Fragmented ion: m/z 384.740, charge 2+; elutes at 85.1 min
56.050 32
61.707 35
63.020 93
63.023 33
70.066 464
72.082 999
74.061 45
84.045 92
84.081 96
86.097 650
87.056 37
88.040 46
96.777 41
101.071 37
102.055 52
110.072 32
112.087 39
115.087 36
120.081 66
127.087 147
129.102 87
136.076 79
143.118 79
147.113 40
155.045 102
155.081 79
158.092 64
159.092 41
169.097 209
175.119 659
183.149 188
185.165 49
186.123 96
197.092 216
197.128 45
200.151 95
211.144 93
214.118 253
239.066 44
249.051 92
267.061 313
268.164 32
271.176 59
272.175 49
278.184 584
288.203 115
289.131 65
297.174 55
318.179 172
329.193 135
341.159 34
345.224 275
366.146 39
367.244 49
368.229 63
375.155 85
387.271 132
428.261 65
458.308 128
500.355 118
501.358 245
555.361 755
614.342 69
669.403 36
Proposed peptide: VNPIGLR - uncertain; or VNPIGIR - uncertain
Neutral mass: 767.465 Da
Fragment annotation (first sequence):
  70.07 Imm-P
  72.08 Imm-V
  86.10 Imm-L/I
  87.06 Imm-N
  112.09 Imm-R-NH3
  158.09 y1-NH3
  175.12 y1
  183.15 PI-CO internal
  186.12 a2
  197.09 b2-NH3
  211.14 PI internal
  214.12 b2
  268.16 PIG internal
  271.18 y2-NH3
  278.18 y5²⁺
  288.20 y2
  345.22 y3
  458.31 y4
  555.36 y5
  669.40 y6

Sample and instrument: Sample details: organism: Synechococcus; treatment: cyanophage infection. Protein digestion was performed with trypsin. Note that the data were acquired on Q Exactive with HCD fragmentation.